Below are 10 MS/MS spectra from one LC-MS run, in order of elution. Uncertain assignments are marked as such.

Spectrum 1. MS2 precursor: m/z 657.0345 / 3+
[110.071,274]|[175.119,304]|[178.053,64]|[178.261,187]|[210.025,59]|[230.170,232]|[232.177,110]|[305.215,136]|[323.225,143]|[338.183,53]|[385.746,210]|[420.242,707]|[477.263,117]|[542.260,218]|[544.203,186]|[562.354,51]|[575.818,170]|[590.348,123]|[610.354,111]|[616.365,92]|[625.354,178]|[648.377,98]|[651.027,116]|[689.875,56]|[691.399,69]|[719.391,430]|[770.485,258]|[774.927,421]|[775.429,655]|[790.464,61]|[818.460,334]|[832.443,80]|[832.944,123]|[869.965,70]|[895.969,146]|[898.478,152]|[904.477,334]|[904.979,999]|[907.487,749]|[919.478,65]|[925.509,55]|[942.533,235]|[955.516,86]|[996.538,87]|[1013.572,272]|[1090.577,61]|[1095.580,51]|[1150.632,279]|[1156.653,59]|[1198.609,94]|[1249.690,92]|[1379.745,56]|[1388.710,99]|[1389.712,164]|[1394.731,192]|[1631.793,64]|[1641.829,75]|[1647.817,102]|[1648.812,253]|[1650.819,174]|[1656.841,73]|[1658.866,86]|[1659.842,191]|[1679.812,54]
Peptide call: [+304.2071]-DGIEVHAGDK[+304.2071]YR via the M+1 peak
Match confidence: 99%
Molecular formula: C74[13C]14H140N20[15N]4O26; Bond coverage: 10 of 11; Protein match: Titin (Ttn, A2ASS6); Residues: 2216-2227; Species: Mus musculus
Fragment annotation:
[110.071,274] Imm-H|[175.119,304] y1|[178.053,64] unknown|[178.261,187] unknown|[210.025,59] unknown|[230.170,232] unknown|[232.177,110] unknown|[305.215,136] intact tag|[323.225,143] unknown|[338.183,53] y2|[385.746,210] y3++|[420.242,707] b1|[477.263,117] b2|[542.260,218] unknown|[544.203,186] unknown|[562.354,51] a3|[575.818,170] y7++|[590.348,123] b3|[610.354,111] unknown|[616.365,92] unknown|[625.354,178] y8++|[648.377,98] unknown|[651.027,116] precursor-NH3+++|[689.875,56] y9++|[691.399,69] a4|[719.391,430] b4|[770.485,258] y3|[774.927,421] y11++|[775.429,655] y11++ isotope|[790.464,61] a5|[818.460,334] b5|[832.443,80] unknown|[832.944,123] unknown|[869.965,70] unknown|[895.969,146] unknown|[898.478,152] unknown|[904.477,334] unknown|[904.979,999] unknown|[907.487,749] unknown|[919.478,65] unknown|[925.509,55] y5-NH3|[942.533,235] y5|[955.516,86] b6|[996.538,87] y6-NH3|[1013.572,272] y6|[1090.577,61] unknown|[1095.580,51] unknown|[1150.632,279] y7|[1156.653,59] unknown|[1198.609,94] b9|[1249.690,92] y8|[1379.745,56] unknown|[1388.710,99] unknown|[1389.712,164] unknown|[1394.731,192] unknown|[1631.793,64] unknown|[1641.829,75] unknown|[1647.817,102] unknown|[1648.812,253] unknown|[1650.819,174] unknown|[1656.841,73] unknown|[1658.866,86] unknown|[1659.842,191] unknown|[1679.812,54] unknown

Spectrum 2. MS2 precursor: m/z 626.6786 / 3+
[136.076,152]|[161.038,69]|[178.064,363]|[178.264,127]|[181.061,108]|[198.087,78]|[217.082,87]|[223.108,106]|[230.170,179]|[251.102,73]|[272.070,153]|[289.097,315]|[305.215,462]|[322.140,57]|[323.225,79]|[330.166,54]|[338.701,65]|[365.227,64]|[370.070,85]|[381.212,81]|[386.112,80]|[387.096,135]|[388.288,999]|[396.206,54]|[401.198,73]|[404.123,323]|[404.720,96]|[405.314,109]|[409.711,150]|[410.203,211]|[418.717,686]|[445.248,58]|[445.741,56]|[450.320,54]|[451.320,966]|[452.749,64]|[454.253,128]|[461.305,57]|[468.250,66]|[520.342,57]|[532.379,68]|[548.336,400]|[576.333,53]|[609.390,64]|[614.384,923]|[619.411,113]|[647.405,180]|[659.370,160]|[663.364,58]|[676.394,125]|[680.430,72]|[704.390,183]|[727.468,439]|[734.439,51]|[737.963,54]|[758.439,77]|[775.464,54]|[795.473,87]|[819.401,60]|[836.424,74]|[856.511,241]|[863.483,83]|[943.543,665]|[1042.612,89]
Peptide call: C[+57.0215]QDK[+304.2071]VSELYK[+304.2071]
Match confidence: 90%
Molecular formula: C70[13C]14H138N16[15N]4O25S; Error: -3.9 ppm; Bond coverage: 8 of 9; Protein match: Glycogen phosphorylase, muscle form (Pygm, Q9WUB3); Residues: 784-793; Species: Mus musculus
Fragment annotation:
[136.076,152] Imm-Y|[161.038,69] unknown|[178.064,363] unknown|[178.264,127] unknown|[181.061,108] unknown|[198.087,78] unknown|[217.082,87] internal SE|[223.108,106] unknown|[230.170,179] unknown|[251.102,73] unknown|[272.070,153] b2-NH3|[289.097,315] b2|[305.215,462] intact tag|[322.140,57] unknown|[323.225,79] unknown|[330.166,54] internal SEL|[338.701,65] unknown|[365.227,64] unknown|[370.070,85] unknown|[381.212,81] unknown|[386.112,80] b3-H2O|[387.096,135] b3-NH3|[388.288,999] unknown|[396.206,54] unknown|[401.198,73] unknown|[404.123,323] b3|[404.720,96] unknown|[405.314,109] unknown|[409.711,150] b4-H2O++|[410.203,211] b4-NH3++|[418.717,686] b4++|[445.248,58] unknown|[445.741,56] unknown|[450.320,54] unknown|[451.320,966] y1|[452.749,64] unknown|[454.253,128] unknown|[461.305,57] unknown|[468.250,66] b5++|[520.342,57] internal DK[+304.2071]-CO|[532.379,68] internal K[+304.2071]V|[548.336,400] internal DK[+304.2071]|[576.333,53] unknown|[609.390,64] unknown|[614.384,923] y2|[619.411,113] internal K[+304.2071]VS|[647.405,180] internal DK[+304.2071]V|[659.370,160] unknown|[663.364,58] unknown|[676.394,125] internal QDK[+304.2071]|[680.430,72] unknown|[704.390,183] unknown|[727.468,439] y3|[734.439,51] internal DK[+304.2071]VS|[737.963,54] y7++|[758.439,77] unknown|[775.464,54] internal QDK[+304.2071]V|[795.473,87] y8++|[819.401,60] b4-NH3|[836.424,74] b4|[856.511,241] y4|[863.483,83] unknown|[943.543,665] y5|[1042.612,89] y6

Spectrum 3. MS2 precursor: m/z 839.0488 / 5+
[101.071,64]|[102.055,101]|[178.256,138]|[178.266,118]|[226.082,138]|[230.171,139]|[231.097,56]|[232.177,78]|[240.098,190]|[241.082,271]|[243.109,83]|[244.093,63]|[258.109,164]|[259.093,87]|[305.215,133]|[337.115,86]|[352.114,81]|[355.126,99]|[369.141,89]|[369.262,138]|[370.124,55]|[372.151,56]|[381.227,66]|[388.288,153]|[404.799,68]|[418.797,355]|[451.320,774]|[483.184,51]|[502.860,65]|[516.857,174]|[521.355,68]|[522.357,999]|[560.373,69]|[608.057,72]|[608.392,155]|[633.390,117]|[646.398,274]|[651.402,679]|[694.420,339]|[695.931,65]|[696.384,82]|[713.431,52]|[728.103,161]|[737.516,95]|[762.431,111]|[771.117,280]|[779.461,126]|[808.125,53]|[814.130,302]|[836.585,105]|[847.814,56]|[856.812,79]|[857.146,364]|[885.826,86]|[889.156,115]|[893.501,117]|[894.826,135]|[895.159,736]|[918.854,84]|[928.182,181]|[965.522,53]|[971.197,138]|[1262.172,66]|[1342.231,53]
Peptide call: [+304.2071]-K[+304.2071]VPVSGDVK[+304.2071]EETEEENVEQEENQEAK[+304.2071] via the M+1 peak
Match confidence: 95%
Molecular formula: C154[13C]28H297N37[15N]8O65; Bond coverage: 20 of 25; Protein match: Nebulette (Nebl, Q0II04); Residues: 2-27; Species: Mus musculus
Fragment annotation:
[101.071,64] Imm-Q|[102.055,101] Imm-E|[178.256,138] unknown|[178.266,118] unknown|[226.082,138] internal EN-H2O|[230.171,139] unknown|[231.097,56] internal ET|[232.177,78] unknown|[240.098,190] internal EQ-H2O|[241.082,271] internal EE-H2O|[243.109,83] internal NQ|[244.093,63] internal EN|[258.109,164] internal EQ|[259.093,87] internal EE|[305.215,133] intact tag|[337.115,86] unknown|[352.114,81] unknown|[355.126,99] unknown|[369.141,89] unknown|[369.262,138] b1++|[370.124,55] unknown|[372.151,56] internal ENQ|[381.227,66] y4-H2O++|[388.288,153] unknown|[404.799,68] unknown|[418.797,355] b2++|[451.320,774] y1|[483.184,51] unknown|[502.860,65] unknown|[516.857,174] b4++|[521.355,68] unknown|[522.357,999] y2|[560.373,69] b5++|[608.057,72] unknown|[608.392,155] b9+++|[633.390,117] y3-H2O|[646.398,274] b7++|[651.402,679] y3|[694.420,339] b11+++|[695.931,65] b8++|[696.384,82] unknown|[713.431,52] unknown|[728.103,161] b12+++|[737.516,95] b1|[762.431,111] y4-NH3|[771.117,280] b13+++|[779.461,126] y4|[808.125,53] unknown|[814.130,302] b14+++|[836.585,105] b2|[847.814,56] unknown|[856.812,79] unknown|[857.146,364] b15+++|[885.826,86] unknown|[889.156,115] unknown|[893.501,117] y5|[894.826,135] unknown|[895.159,736] b16+++|[918.854,84] unknown|[928.182,181] b17+++|[965.522,53] unknown|[971.197,138] b18+++|[1262.172,66] unknown|[1342.231,53] b16++

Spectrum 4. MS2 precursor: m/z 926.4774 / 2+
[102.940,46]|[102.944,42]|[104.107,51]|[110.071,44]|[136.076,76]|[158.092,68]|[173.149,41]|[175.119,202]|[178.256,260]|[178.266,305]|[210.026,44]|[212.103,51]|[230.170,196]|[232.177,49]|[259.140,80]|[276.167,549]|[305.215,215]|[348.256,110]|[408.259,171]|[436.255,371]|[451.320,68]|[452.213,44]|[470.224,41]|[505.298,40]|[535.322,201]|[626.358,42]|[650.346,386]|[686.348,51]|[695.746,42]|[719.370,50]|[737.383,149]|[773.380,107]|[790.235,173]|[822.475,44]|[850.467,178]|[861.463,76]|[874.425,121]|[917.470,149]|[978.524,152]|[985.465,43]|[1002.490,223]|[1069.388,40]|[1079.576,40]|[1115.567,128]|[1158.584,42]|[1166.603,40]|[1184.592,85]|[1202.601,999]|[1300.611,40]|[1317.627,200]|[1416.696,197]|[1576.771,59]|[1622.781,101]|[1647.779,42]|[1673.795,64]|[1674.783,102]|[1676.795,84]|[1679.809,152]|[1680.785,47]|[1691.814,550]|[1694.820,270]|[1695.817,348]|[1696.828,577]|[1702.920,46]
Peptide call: [+304.2071]-MVDSLQTSLD[-18.0106]AETR
Match confidence: 60%
Competing matches: [+304.2071]-MVDSLQTSLDAE[-18.0106]TR (confidence 25%); anything else (confidence 15%)
These differ only in where the modification sits.
Fragment annotation (top candidate):
[102.940,46] unknown|[102.944,42] unknown|[104.107,51] unknown|[110.071,44] unknown|[136.076,76] unknown|[158.092,68] y1-NH3|[173.149,41] unknown|[175.119,202] y1|[178.256,260] unknown|[178.266,305] unknown|[210.026,44] unknown|[212.103,51] unknown|[230.170,196] unknown|[232.177,49] unknown|[259.140,80] y2-NH3|[276.167,549] y2|[305.215,215] intact tag|[348.256,110] unknown|[408.259,171] a1|[436.255,371] b1|[451.320,68] unknown|[452.213,44] unknown|[470.224,41] unknown|[505.298,40] unknown|[535.322,201] b2|[626.358,42] unknown|[650.346,386] b3|[686.348,51] y6|[695.746,42] unknown|[719.370,50] b4-H2O|[737.383,149] b4|[773.380,107] y7|[790.235,173] unknown|[822.475,44] a5|[850.467,178] b5|[861.463,76] unknown|[874.425,121] y8|[917.470,149] precursor-H2O++|[978.524,152] b6|[985.465,43] y9-NH3|[1002.490,223] y9|[1069.388,40] unknown|[1079.576,40] b7|[1115.567,128] y10|[1158.584,42] unknown|[1166.603,40] b8|[1184.592,85] y11-H2O|[1202.601,999] y11|[1300.611,40] y12-NH3|[1317.627,200] y12|[1416.696,197] y13|[1576.771,59] b12|[1622.781,101] unknown|[1647.779,42] unknown|[1673.795,64] unknown|[1674.783,102] unknown|[1676.795,84] unknown|[1679.809,152] unknown|[1680.785,47] unknown|[1691.814,550] unknown|[1694.820,270] unknown|[1695.817,348] unknown|[1696.828,577] unknown|[1702.920,46] unknown

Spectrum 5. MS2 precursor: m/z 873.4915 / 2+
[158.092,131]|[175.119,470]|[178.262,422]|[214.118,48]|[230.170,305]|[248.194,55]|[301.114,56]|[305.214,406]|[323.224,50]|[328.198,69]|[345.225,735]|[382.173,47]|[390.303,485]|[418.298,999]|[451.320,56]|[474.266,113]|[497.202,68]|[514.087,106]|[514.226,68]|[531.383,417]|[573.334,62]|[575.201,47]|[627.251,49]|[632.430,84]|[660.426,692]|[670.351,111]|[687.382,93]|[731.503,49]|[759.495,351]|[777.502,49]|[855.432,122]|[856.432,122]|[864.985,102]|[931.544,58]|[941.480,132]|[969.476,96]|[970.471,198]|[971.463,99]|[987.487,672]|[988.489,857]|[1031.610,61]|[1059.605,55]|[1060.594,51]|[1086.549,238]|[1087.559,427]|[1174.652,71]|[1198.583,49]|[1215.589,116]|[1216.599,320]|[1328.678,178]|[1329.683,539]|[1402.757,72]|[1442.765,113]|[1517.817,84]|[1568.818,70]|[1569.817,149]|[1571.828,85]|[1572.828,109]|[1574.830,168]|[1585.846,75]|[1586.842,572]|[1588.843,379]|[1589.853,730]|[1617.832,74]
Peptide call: [+304.2071]-LIEVN[+0.9840]GQNVEGLR
Match confidence: 80%
Competing matches: [+304.2071]-LIEVNGQ[+0.9840]NVEGLR (confidence 10%)
These differ only in where the modification sits.
Protein match: Na(+)/H(+) exchange regulatory cofactor NHE-RF2 (Nherf2, Q9JHL1); Residues: 196-208; Species: Mus musculus
Fragment annotation (top candidate):
[158.092,131] y1-NH3|[175.119,470] y1|[178.262,422] unknown|[214.118,48] internal NV|[230.170,305] unknown|[248.194,55] unknown|[301.114,56] internal N[+0.9840]GQ|[305.214,406] intact tag|[323.224,50] unknown|[328.198,69] y3-NH3|[345.225,735] y3|[382.173,47] unknown|[390.303,485] a1|[418.298,999] b1|[451.320,56] unknown|[474.266,113] y4|[497.202,68] unknown|[514.087,106] unknown|[514.226,68] unknown|[531.383,417] b2|[573.334,62] y5|[575.201,47] unknown|[627.251,49] unknown|[632.430,84] a3|[660.426,692] b3|[670.351,111] y6-NH3|[687.382,93] y6|[731.503,49] a4|[759.495,351] b4|[777.502,49] unknown|[855.432,122] y8-NH3|[856.432,122] y8-NH3 isotope|[864.985,102] precursor-NH3++|[931.544,58] b6|[941.480,132] unknown|[969.476,96] y9-H2O|[970.471,198] unknown|[971.463,99] unknown|[987.487,672] y9|[988.489,857] unknown|[1031.610,61] a7|[1059.605,55] b7|[1060.594,51] unknown|[1086.549,238] y10|[1087.559,427] unknown|[1174.652,71] unknown|[1198.583,49] y11-NH3|[1215.589,116] y11|[1216.599,320] unknown|[1328.678,178] y12|[1329.683,539] unknown|[1402.757,72] unknown|[1442.765,113] unknown|[1517.817,84] unknown|[1568.818,70] unknown|[1569.817,149] unknown|[1571.828,85] unknown|[1572.828,109] unknown|[1574.830,168] unknown|[1585.846,75] unknown|[1586.842,572] unknown|[1588.843,379] unknown|[1589.853,730] unknown|[1617.832,74] unknown

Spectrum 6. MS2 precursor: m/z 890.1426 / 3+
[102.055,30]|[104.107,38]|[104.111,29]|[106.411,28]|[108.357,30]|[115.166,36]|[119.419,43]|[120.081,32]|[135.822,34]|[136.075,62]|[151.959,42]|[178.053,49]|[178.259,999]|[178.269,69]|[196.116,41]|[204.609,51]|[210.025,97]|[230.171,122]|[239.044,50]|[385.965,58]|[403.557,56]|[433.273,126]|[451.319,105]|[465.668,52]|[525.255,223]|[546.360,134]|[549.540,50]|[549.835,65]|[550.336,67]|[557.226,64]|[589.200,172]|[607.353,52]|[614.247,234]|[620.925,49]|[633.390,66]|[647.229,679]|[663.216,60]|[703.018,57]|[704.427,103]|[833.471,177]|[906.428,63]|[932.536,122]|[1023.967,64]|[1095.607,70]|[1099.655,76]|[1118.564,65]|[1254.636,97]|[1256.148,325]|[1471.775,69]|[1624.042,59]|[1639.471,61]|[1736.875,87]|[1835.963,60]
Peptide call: [+304.2071]-GAISAEVYTEEDAASYVRK[+304.2071] via the M+1 peak
Match confidence: 99%
Molecular formula: C105[13C]14H189N25[15N]4O39; Bond coverage: 11 of 18; Protein match: cAMP-dependent protein kinase type I-alpha regulatory subunit (Prkar1a, Q9DBC7); Residues: 98-116; Species: Mus musculus
Fragment annotation:
[102.055,30] Imm-E|[104.107,38] unknown|[104.111,29] unknown|[106.411,28] unknown|[108.357,30] unknown|[115.166,36] unknown|[119.419,43] unknown|[120.081,32] unknown|[135.822,34] unknown|[136.075,62] Imm-Y|[151.959,42] unknown|[178.053,49] unknown|[178.259,999] unknown|[178.269,69] unknown|[196.116,41] unknown|[204.609,51] unknown|[210.025,97] unknown|[230.171,122] unknown|[239.044,50] unknown|[385.965,58] unknown|[403.557,56] unknown|[433.273,126] b2|[451.319,105] y1|[465.668,52] unknown|[525.255,223] unknown|[546.360,134] b3|[549.540,50] unknown|[549.835,65] y7++|[550.336,67] y7++ isotope|[557.226,64] unknown|[589.200,172] unknown|[607.353,52] y8++|[614.247,234] unknown|[620.925,49] unknown|[633.390,66] b4|[647.229,679] unknown|[663.216,60] unknown|[703.018,57] unknown|[704.427,103] b5|[833.471,177] b6|[906.428,63] unknown|[932.536,122] b7|[1023.967,64] unknown|[1095.607,70] b8|[1099.655,76] unknown|[1118.564,65] unknown|[1254.636,97] unknown|[1256.148,325] unknown|[1471.775,69] y10|[1624.042,59] unknown|[1639.471,61] unknown|[1736.875,87] unknown|[1835.963,60] unknown

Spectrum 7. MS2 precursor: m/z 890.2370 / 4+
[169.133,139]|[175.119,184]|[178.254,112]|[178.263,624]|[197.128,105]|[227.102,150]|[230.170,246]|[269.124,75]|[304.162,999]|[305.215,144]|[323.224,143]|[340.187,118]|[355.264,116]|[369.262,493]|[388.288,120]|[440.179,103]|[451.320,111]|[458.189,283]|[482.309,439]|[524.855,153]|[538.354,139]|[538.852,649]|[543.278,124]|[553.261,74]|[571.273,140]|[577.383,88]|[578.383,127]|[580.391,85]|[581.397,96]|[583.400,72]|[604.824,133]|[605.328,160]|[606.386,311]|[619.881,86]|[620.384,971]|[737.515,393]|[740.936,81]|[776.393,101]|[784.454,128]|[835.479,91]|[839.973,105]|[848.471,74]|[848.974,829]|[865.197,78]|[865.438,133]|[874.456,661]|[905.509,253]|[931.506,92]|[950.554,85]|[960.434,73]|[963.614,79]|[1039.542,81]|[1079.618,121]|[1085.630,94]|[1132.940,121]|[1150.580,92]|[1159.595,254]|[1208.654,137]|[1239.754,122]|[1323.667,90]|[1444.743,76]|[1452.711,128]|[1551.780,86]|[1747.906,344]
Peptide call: [+304.2071]-K[+304.2071]PELYPSGSEIPVVEDEEK[+304.2071]VDER via the M+1 peak
Match confidence: 99%
Molecular formula: C139[13C]21H257N31[15N]6O52; Bond coverage: 15 of 22; Protein match: Supervillin (Svil, E9Q3Z5); Residues: 544-566; Species: Mus musculus
Fragment annotation:
[169.133,139] internal PV-CO|[175.119,184] y1|[178.254,112] unknown|[178.263,624] unknown|[197.128,105] internal PV|[227.102,150] internal PE|[230.170,246] unknown|[269.124,75] unknown|[304.162,999] y2|[305.215,144] intact tag|[323.224,143] unknown|[340.187,118] internal PEL|[355.264,116] unknown|[369.262,493] b1++|[388.288,120] unknown|[440.179,103] unknown|[451.320,111] unknown|[458.189,283] internal PSGSE|[482.309,439] b3++|[524.855,153] unknown|[538.354,139] unknown|[538.852,649] b4++|[543.278,124] unknown|[553.261,74] unknown|[571.273,140] internal PSGSEI|[577.383,88] unknown|[578.383,127] unknown|[580.391,85] unknown|[581.397,96] unknown|[583.400,72] unknown|[604.824,133] y7++|[605.328,160] y7++ isotope|[606.386,311] unknown|[619.881,86] unknown|[620.384,971] b5++|[737.515,393] b1|[740.936,81] b8++|[776.393,101] y10++|[784.454,128] b9++|[835.479,91] unknown|[839.973,105] b10-H2O++|[848.471,74] unknown|[848.974,829] b10++|[865.197,78] unknown|[865.438,133] y20+++|[874.456,661] y12++|[905.509,253] b11++|[931.506,92] unknown|[950.554,85] y5|[960.434,73] unknown|[963.614,79] b3|[1039.542,81] unknown|[1079.618,121] unknown|[1085.630,94] unknown|[1132.940,121] unknown|[1150.580,92] y18-H2O++|[1159.595,254] y18++|[1208.654,137] y7|[1239.754,122] b5|[1323.667,90] y8|[1444.743,76] unknown|[1452.711,128] y9|[1551.780,86] y10|[1747.906,344] y12

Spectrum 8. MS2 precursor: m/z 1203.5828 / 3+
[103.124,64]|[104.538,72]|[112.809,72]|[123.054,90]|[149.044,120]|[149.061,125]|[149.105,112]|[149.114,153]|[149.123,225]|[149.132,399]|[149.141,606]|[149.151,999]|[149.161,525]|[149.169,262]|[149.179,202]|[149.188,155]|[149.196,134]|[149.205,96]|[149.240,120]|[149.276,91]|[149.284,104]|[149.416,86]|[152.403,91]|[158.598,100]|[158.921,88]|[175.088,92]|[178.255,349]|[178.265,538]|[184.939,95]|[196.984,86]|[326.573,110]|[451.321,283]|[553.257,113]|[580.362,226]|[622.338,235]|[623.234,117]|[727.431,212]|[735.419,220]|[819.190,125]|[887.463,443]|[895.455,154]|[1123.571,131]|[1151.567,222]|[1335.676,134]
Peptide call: [+304.2071]-STELC[+57.0215]AGQLAGGVDSC[+57.0215]QGDSGGPLVC[+57.0215]FEK[+304.2071] via the M+1 peak
Match confidence: 85%
Competing matches: anything else (confidence 15%)
Molecular formula: C138[13C]14H245N37[15N]4O53S3; Bond coverage: 9 of 28; Protein match: Plasminogen (Plg, P20918); Residues: 743-771; Species: Mus musculus
Fragment annotation:
[103.124,64] unknown|[104.538,72] unknown|[112.809,72] unknown|[123.054,90] unknown|[149.044,120] unknown|[149.061,125] unknown|[149.105,112] unknown|[149.114,153] unknown|[149.123,225] unknown|[149.132,399] unknown|[149.141,606] unknown|[149.151,999] unknown|[149.161,525] unknown|[149.169,262] unknown|[149.179,202] unknown|[149.188,155] unknown|[149.196,134] unknown|[149.205,96] unknown|[149.240,120] unknown|[149.276,91] unknown|[149.284,104] unknown|[149.416,86] unknown|[152.403,91] unknown|[158.598,100] unknown|[158.921,88] unknown|[175.088,92] unknown|[178.255,349] unknown|[178.265,538] unknown|[184.939,95] unknown|[196.984,86] unknown|[326.573,110] unknown|[451.321,283] y1|[553.257,113] unknown|[580.362,226] y2|[622.338,235] b3|[623.234,117] unknown|[727.431,212] y3|[735.419,220] b4|[819.190,125] unknown|[887.463,443] y4|[895.455,154] b5|[1123.571,131] a8|[1151.567,222] b8|[1335.676,134] b10

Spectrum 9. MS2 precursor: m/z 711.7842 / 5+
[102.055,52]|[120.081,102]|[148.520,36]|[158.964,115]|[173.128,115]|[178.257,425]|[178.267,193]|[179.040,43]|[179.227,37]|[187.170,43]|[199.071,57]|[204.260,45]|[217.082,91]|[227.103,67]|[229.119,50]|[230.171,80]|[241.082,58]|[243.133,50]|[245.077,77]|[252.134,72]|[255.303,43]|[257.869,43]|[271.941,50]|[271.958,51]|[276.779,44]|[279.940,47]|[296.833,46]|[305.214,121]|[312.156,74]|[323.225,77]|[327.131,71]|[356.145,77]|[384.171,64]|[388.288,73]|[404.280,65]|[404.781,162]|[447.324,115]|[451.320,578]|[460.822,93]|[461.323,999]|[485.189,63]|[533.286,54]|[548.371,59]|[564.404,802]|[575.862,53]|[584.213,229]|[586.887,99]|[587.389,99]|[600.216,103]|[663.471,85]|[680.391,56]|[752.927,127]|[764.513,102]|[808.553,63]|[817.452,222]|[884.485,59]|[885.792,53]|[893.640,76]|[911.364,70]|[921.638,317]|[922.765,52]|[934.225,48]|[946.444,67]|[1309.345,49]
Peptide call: [+304.2071]-K[+304.2071]AIPPGC[+57.0215]GDEPEEEDESILDTVIK[+304.2071] via the M+1 peak
Match confidence: 90%
Molecular formula: C136[13C]21H256N30[15N]6O53S; Bond coverage: 8 of 23; Protein match: Complexin-1 (Cplx1, P63040); Residues: 99-122; Species: Mus musculus
Fragment annotation:
[102.055,52] Imm-E|[120.081,102] unknown|[148.520,36] unknown|[158.964,115] unknown|[173.128,115] unknown|[178.257,425] unknown|[178.267,193] unknown|[179.040,43] unknown|[179.227,37] unknown|[187.170,43] unknown|[199.071,57] internal ES-H2O|[204.260,45] unknown|[217.082,91] internal ES|[227.103,67] internal EP|[229.119,50] internal LD|[230.171,80] unknown|[241.082,58] unknown|[243.133,50] unknown|[245.077,77] internal DE|[252.134,72] internal PPG|[255.303,43] unknown|[257.869,43] unknown|[271.941,50] unknown|[271.958,51] unknown|[276.779,44] unknown|[279.940,47] unknown|[296.833,46] unknown|[305.214,121] intact tag|[312.156,74] unknown|[323.225,77] unknown|[327.131,71] unknown|[356.145,77] internal EPE|[384.171,64] unknown|[388.288,73] unknown|[404.280,65] unknown|[404.781,162] b2++|[447.324,115] unknown|[451.320,578] y1|[460.822,93] unknown|[461.323,999] b3++|[485.189,63] internal EPEE|[533.286,54] unknown|[548.371,59] unknown|[564.404,802] y2|[575.862,53] unknown|[584.213,229] internal PPGC[+57.0215]GD|[586.887,99] b6++|[587.389,99] b6++ isotope|[600.216,103] internal PEEED|[663.471,85] y3|[680.391,56] unknown|[752.927,127] b9++|[764.513,102] unknown|[808.553,63] b2|[817.452,222] b10++|[884.485,59] unknown|[885.792,53] unknown|[893.640,76] a3|[911.364,70] unknown|[921.638,317] b3|[922.765,52] unknown|[934.225,48] unknown|[946.444,67] unknown|[1309.345,49] unknown

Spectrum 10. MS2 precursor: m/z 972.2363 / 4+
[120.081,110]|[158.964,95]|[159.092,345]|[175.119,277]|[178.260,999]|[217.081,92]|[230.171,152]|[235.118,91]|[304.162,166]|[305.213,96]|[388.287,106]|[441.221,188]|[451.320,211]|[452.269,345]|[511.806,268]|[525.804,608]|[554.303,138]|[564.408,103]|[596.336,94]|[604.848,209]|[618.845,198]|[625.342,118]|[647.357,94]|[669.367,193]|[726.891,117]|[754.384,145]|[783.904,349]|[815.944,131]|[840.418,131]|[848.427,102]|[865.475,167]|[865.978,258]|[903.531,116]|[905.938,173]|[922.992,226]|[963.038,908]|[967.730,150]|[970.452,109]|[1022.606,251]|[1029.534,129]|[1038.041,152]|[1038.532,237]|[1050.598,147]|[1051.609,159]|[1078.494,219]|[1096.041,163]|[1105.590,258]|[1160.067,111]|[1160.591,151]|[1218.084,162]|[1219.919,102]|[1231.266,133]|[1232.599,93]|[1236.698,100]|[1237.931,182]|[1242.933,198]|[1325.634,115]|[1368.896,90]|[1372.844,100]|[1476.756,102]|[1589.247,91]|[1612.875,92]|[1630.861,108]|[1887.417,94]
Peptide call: [+304.2071]-RGTGINFWTNDEDETDVSEEVK[+304.2071]EALHER via the M+1 peak
Match confidence: 99%
Molecular formula: C154[13C]14H260N42[15N]4O59; Bond coverage: 17 of 27; Protein match: Protein phosphatase 1 regulatory subunit 12B (Ppp1r12b, Q8BG95); Residues: 800-827; Species: Mus musculus
Fragment annotation:
[120.081,110] Imm-F|[158.964,95] unknown|[159.092,345] Imm-W|[175.119,277] y1|[178.260,999] unknown|[217.081,92] internal TD|[230.171,152] unknown|[235.118,91] unknown|[304.162,166] y2|[305.213,96] intact tag|[388.287,106] unknown|[441.221,188] y3|[451.320,211] unknown|[452.269,345] b6++|[511.806,268] unknown|[525.804,608] b7++|[554.303,138] y4|[564.408,103] unknown|[596.336,94] unknown|[604.848,209] unknown|[618.845,198] b8++|[625.342,118] y5|[647.357,94] unknown|[669.367,193] b9++|[726.891,117] unknown|[754.384,145] y6|[783.904,349] b11++|[815.944,131] y11++|[840.418,131] unknown|[848.427,102] b12++|[865.475,167] y12++|[865.978,258] y12++ isotope|[903.531,116] b6|[905.938,173] b13++|[922.992,226] y13++|[963.038,908] unknown|[967.730,150] precursor-NH3++++|[970.452,109] b14++|[1022.606,251] a7|[1029.534,129] unknown|[1038.041,152] y15++|[1038.532,237] unknown|[1050.598,147] b7|[1051.609,159] b7 isotope|[1078.494,219] b16++|[1096.041,163] unknown|[1105.590,258] unknown|[1160.067,111] y17++|[1160.591,151] unknown|[1218.084,162] unknown|[1219.919,102] unknown|[1231.266,133] unknown|[1232.599,93] unknown|[1236.698,100] unknown|[1237.931,182] unknown|[1242.933,198] unknown|[1325.634,115] unknown|[1368.896,90] unknown|[1372.844,100] unknown|[1476.756,102] unknown|[1589.247,91] unknown|[1612.875,92] y11-H2O|[1630.861,108] y11|[1887.417,94] unknown

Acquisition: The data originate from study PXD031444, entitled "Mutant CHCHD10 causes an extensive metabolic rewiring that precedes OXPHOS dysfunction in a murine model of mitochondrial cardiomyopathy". Species of origin: Mus musculus. Sample conditions: material: heart. The proteins underwent trypsin digestion. Note that the data were acquired on Orbitrap Fusion Lumos with HCD fragmentation.